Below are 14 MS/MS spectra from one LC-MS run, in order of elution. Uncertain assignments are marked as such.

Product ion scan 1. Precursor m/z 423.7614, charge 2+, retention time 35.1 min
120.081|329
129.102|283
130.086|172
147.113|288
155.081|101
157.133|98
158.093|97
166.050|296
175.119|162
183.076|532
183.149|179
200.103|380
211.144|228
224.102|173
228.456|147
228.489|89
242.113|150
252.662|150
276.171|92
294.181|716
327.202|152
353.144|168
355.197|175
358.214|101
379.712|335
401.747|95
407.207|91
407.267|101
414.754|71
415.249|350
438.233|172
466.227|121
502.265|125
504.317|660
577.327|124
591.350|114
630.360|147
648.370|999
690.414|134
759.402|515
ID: RITLTSR - likely
Ions assigned: 158.093 -> y1-NH3; 175.119 -> y1; 414.754 -> prec-H2O++; 415.249 -> prec-NH3++; 577.327 -> y5; 690.414 -> y6

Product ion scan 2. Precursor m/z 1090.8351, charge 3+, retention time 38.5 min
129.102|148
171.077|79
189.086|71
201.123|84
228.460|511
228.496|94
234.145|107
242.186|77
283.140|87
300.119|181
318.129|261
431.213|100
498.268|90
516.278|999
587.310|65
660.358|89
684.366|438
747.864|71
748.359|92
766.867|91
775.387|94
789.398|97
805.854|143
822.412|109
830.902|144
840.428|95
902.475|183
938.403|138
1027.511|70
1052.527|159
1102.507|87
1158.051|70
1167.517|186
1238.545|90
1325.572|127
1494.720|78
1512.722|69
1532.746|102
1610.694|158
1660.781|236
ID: STELKTEIKEEEDQPSTSATQSS(+79.97)PAPGQSK - likely; STELKTEIKEEEDQPSTSATQS(+79.97)SPAPGQSK - long shot
Ions assigned for the first candidate: 129.102 -> y1-H2O; 171.077 -> b2-H2O; 189.086 -> b2; 234.145 -> y2; 242.186 -> internal LK; 283.140 -> internal PGQ; 300.119 -> b3-H2O; 318.129 -> b3; 431.213 -> b4; 498.268 -> y5-H2O; 516.278 -> y5; 587.310 -> y6; 660.358 -> b6; 684.366 -> y7; 766.867 -> b13++; 789.398 -> b7; 805.854 -> y16++; 830.902 -> b14++; 840.428 -> y9-H3PO4; 902.475 -> b8; 938.403 -> y9; 1158.051 -> b21-H2O++; 1167.517 -> y11; 1238.545 -> y12; 1325.572 -> y13; 1512.722 -> y16-H3PO4; 1532.746 -> b13; 1610.694 -> y16; 1660.781 -> b14

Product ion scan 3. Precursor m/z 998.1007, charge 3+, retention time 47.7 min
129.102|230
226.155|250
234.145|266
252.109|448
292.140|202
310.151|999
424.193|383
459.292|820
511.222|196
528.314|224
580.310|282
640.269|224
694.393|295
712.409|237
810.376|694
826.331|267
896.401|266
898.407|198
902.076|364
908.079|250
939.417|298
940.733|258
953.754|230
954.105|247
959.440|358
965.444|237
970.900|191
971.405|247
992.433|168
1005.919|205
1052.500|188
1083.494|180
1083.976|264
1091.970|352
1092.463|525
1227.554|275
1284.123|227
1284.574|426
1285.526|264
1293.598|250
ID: TAHNSEADLEESFNEHELEPSS(+79.97)PKSK - very likely
Formula: C122H187N34O52P; Stretches of unproven order: T1-A2, A7-D8, S12-E17, L18-E19, P20-S22, P23-K24, S25-K26
Ions assigned: 129.102 -> y1-H2O; 226.155 -> internal PK; 234.145 -> y2; 252.109 -> internal HN; 292.140 -> b3-H2O; 310.151 -> b3; 424.193 -> b4; 459.292 -> y4; 511.222 -> b5; 528.314 -> y5-H3PO4; 640.269 -> b6; 810.376 -> y7; 826.331 -> b8; 898.407 -> y15++; 939.417 -> b9; 940.733 -> y24+++; 965.444 -> prec-H3PO4+++; 970.900 -> b17++; 971.405 -> b17++ 13C; 992.433 -> prec-NH3+++; 1052.500 -> y9; 1083.976 -> y18++; 1091.970 -> b19++; 1092.463 -> b19++ 13C

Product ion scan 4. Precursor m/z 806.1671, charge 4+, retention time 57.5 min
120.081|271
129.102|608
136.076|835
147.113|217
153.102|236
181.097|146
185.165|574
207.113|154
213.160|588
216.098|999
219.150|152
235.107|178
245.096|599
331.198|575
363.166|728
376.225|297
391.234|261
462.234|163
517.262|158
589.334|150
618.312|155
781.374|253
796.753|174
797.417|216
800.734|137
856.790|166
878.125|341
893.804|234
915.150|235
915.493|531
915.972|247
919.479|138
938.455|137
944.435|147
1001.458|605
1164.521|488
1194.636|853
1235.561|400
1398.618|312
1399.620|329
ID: TNFVQPM(+15.99)PGEGLR(+28.03)PSLPTQAHTTQPTPFK - long shot
Ions assigned: 120.081 -> F immonium; 129.102 -> y1-H2O; 147.113 -> y1; 216.098 -> b2; 363.166 -> b3; 391.234 -> y3; 462.234 -> b4; 589.334 -> y5; 796.753 -> y22+++; 878.125 -> y24+++; 919.479 -> y8; 1194.636 -> y22++

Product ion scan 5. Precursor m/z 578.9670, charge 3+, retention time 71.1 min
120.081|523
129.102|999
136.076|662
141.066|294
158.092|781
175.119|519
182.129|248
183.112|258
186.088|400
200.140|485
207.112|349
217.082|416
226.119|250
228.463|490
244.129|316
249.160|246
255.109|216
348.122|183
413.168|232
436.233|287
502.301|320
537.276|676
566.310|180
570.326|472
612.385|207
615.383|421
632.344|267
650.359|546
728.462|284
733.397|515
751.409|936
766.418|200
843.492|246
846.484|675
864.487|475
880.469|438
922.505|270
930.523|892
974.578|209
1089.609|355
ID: none found

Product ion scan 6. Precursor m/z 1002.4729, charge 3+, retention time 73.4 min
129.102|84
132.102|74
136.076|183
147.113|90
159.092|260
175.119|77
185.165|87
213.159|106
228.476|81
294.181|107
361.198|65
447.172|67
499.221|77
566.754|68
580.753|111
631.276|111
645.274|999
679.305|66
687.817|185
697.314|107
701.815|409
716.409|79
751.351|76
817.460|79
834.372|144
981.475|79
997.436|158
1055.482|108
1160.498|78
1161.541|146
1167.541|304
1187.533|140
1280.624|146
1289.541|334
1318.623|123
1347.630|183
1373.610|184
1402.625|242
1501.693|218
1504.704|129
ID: AQGMPEGGGALAEGFQVRMFEFQNFER as its M+2 isotope - long shot
Ions assigned: 175.119 -> y1; 1373.610 -> b15; 1402.625 -> y25++; 1501.693 -> b16

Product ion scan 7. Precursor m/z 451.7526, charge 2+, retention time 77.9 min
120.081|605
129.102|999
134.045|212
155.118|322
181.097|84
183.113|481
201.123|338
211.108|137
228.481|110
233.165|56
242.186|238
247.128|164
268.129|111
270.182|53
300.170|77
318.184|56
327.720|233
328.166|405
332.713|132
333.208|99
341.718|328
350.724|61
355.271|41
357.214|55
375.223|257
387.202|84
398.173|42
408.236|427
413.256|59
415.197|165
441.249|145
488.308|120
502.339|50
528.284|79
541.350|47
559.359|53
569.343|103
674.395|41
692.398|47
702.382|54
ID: D(-18.01)IGFIKLD - very likely
Formula: C43H67N9O12; Stretches of unproven order: D1-I2
Ions assigned: 120.081 -> F immonium; 134.045 -> y1; 183.113 -> a2; 211.108 -> b2; 247.128 -> y2; 268.129 -> b3; 355.271 -> internal IKL; 357.214 -> y3-H2O; 375.223 -> y3; 387.202 -> a4; 415.197 -> b4; 488.308 -> y4; 502.339 -> internal FIKL; 528.284 -> b5; 692.398 -> y6

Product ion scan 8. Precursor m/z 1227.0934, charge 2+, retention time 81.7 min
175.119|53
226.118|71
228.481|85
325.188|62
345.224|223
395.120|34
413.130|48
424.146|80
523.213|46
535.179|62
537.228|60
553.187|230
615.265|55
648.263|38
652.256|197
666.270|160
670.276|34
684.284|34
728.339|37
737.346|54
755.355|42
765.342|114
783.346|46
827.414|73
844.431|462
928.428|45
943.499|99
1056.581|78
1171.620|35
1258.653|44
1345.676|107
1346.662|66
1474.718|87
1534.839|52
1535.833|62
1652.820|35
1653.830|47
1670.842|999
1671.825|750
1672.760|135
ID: VEN(-17.03)GEGTIPVESSDIVPTWDGIR - likely
Ions assigned: 175.119 -> y1; 345.224 -> y3; 413.130 -> internal EN(-17.03)GE; 615.265 -> internal PVESSD; 652.256 -> b7-H2O; 670.276 -> b7; 755.355 -> a8; 765.342 -> b8-H2O; 783.346 -> b8; 827.414 -> y7-NH3; 844.431 -> y7; 943.499 -> y8; 1056.581 -> y9; 1171.620 -> y10; 1258.653 -> y11; 1345.676 -> y12; 1474.718 -> y13; 1652.820 -> y15-H2O; 1653.830 -> y15-NH3; 1670.842 -> y15

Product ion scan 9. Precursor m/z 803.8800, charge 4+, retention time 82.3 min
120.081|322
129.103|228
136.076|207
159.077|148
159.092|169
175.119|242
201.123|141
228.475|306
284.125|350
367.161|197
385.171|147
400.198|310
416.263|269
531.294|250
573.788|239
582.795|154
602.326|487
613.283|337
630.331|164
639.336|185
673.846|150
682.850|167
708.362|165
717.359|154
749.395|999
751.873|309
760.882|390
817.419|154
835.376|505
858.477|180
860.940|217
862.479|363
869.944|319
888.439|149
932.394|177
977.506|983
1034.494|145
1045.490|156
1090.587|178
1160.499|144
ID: DAMGRPFIQNNPSIPAGFHDLGFTDFSCR as its M+2 isotope - toss-up
Ions assigned: 120.081 -> F immonium; 159.077 -> a2; 175.119 -> y1; 835.376 -> y15++; 888.439 -> b8; 932.394 -> y8; 1160.499 -> y10

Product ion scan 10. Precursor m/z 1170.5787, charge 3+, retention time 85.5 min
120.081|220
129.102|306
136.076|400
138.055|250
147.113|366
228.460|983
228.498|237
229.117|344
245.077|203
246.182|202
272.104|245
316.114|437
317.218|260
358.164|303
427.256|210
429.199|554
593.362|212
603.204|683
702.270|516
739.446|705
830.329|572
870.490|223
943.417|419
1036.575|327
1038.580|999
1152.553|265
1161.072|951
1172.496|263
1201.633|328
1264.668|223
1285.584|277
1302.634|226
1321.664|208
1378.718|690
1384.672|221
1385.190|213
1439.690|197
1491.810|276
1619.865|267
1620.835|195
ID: LDEALAQYFGNGTELAQQEDIYPAMPEPIRK as its M+2 isotope - very likely
Formula: C156H239N39O51S; Stretches of unproven order: L1-D2, L5-Y8, F9-I21, P23-A24, P26-R30
Ions assigned: 120.081 -> F immonium; 129.102 -> y1-H2O; 136.076 -> Y immonium; 147.113 -> y1; 229.117 -> b2; 316.114 -> internal DEA; 358.164 -> b3; 429.199 -> b4; 739.446 -> y6; 870.490 -> y7; 1038.580 -> y9; 1201.633 -> y10; 1302.634 -> y23++; 1439.690 -> y25-NH3++

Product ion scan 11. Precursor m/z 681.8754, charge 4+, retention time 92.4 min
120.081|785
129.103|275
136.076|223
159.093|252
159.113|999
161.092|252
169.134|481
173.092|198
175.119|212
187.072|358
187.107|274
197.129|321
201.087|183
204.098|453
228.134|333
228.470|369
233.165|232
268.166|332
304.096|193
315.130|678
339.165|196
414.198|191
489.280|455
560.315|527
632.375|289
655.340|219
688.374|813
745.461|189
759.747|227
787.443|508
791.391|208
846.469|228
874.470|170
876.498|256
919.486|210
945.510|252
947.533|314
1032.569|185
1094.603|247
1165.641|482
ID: SVFIPYRESVLTWLLKESLGGNSK as its M+1 isotope - toss-up
Ions assigned: 120.081 -> F immonium; 129.103 -> y1-H2O; 136.076 -> Y immonium; 159.093 -> W immonium; 159.113 -> a2; 187.107 -> b2; 228.134 -> internal LGG; 688.374 -> b12-NH3++; 759.747 -> y20+++; 791.391 -> y8; 846.469 -> b14++; 919.486 -> y9; 1032.569 -> y10

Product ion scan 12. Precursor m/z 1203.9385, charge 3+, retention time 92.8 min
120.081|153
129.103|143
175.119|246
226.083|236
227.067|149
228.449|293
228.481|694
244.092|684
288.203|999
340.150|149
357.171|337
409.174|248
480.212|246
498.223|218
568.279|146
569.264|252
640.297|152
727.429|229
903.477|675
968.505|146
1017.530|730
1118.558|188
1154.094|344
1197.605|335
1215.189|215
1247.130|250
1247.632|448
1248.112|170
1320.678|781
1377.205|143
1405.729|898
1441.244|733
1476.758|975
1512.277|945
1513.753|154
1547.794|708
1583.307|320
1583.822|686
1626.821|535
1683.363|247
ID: QDLSAAAAAGIFWASDVEPSPLNLSSGPEPARDIR as its M+1 isotope - near certain
Formula: C158H246N44O53; Stretches of unproven order: Q1-D2, S15-D16, V17-E18, P19-E29, P30-D33
Ions assigned: 120.081 -> F immonium; 175.119 -> y1; 226.083 -> b2-H2O; 227.067 -> b2-NH3; 244.092 -> b2; 288.203 -> y2; 340.150 -> b3-NH3; 357.171 -> b3; 498.223 -> b5-NH3; 568.279 -> b6-H2O; 569.264 -> b6-NH3; 640.297 -> b7-NH3; 727.429 -> y6; 903.477 -> y17++; 1017.530 -> y19++; 1118.558 -> y21++; 1154.094 -> y22++; 1197.605 -> prec-H2O+++; 1247.130 -> y23++; 1247.632 -> y23++ 13C; 1320.678 -> y24++; 1377.205 -> y25++; 1405.729 -> y26++; 1441.244 -> y27++; 1476.758 -> y28++; 1512.277 -> y29++; 1547.794 -> y30++; 1583.307 -> y31++; 1583.822 -> y31++ 13C; 1626.821 -> y32++; 1683.363 -> y33++

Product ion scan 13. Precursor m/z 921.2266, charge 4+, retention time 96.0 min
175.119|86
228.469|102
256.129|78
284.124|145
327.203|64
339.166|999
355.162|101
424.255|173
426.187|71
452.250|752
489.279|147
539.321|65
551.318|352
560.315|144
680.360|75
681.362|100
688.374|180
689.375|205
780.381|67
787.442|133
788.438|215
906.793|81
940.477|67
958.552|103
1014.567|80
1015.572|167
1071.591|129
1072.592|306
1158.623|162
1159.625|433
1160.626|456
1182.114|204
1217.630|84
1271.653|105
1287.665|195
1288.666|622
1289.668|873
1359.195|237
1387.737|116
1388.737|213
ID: ALPSAVPDAAAPADAPSGLEAELEHLRQALEGGLDTK as its M+1 isotope - toss-up; AEPLLGAPGELLKQGTPEYSLETSAGREAVLSNQR - long shot
Ions assigned for the first candidate: 452.250 -> y9++; 539.321 -> b6; 1182.114 -> y22++; 1217.630 -> y23++; 1359.195 -> y26++

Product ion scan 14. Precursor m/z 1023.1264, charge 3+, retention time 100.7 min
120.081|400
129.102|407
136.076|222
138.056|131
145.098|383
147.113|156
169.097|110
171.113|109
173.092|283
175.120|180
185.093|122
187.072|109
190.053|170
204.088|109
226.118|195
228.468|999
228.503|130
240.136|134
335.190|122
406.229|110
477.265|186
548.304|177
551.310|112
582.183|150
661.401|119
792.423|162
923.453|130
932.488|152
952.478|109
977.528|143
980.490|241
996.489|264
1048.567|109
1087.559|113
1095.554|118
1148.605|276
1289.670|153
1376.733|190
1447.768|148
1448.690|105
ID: TASTMENDEESVKEASDFVGM(+15.99)MLAAATSK as its M+1 isotope - likely; TASTM(+15.99)ENDEESVKEASDFVGMMLAAATSK as its M+1 isotope - long shot
Ions assigned for the first candidate: 120.081 -> F immonium; 129.102 -> y1-H2O; 145.098 -> a2; 147.113 -> y1; 173.092 -> b2; 335.190 -> y3; 406.229 -> y4; 477.265 -> y5; 548.304 -> y6; 792.423 -> y8; 932.488 -> y10-CH4SO; 996.489 -> y10; 1095.554 -> y11

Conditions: The sample under study is from Homo sapiens. Experimental condition: strain: HEK-293T; material: nuclear extract; extract: mNeonGreen-Trap immunoprecipitation. Enzyme: trypsin. Note that the data were acquired on Orbitrap Exploris 480 with HCD fragmentation.